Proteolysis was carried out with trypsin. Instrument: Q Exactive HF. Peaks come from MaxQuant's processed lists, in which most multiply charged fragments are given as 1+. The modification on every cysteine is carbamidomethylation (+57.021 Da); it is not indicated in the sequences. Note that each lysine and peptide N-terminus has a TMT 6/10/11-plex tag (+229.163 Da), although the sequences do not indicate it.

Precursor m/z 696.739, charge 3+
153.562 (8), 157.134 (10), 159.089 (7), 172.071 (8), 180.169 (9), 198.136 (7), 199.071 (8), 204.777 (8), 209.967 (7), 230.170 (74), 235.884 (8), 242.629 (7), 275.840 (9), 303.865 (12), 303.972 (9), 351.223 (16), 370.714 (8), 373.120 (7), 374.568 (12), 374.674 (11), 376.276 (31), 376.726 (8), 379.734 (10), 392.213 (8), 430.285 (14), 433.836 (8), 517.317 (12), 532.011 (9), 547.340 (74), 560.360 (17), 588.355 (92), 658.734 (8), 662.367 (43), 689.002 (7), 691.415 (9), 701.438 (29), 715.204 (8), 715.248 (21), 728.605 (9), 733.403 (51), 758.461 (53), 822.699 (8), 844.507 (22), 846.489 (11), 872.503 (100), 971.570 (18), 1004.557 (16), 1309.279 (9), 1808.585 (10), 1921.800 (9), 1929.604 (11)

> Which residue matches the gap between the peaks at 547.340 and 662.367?
With a residue mass of 115.027, aspartate (D) matches the gap of 115.027.

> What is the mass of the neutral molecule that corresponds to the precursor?
Computed: 2087.195 Da. Method: (m/z − 1.00728) × 3.

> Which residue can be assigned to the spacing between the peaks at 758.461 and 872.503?
Gap: 114.042 | Match: asparagine (N) | Residue mass: 114.043

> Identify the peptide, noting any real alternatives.
SLSALGNVISALADGNK
Confidence: confident, 99%

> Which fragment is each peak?
376.276: y1+; 547.340: y3+; 662.367: y4+; 733.403: y5+; 846.489: y6+; 1004.557: y8+; 430.285: b2+; 517.317: b3+; 588.355: b4+; 701.438: b5+; 758.461: b6+; 872.503: b7+; 971.570: b8+; 560.360: a4+; 844.507: a7+; 172.071: internal-GN; 230.170: cleaved tag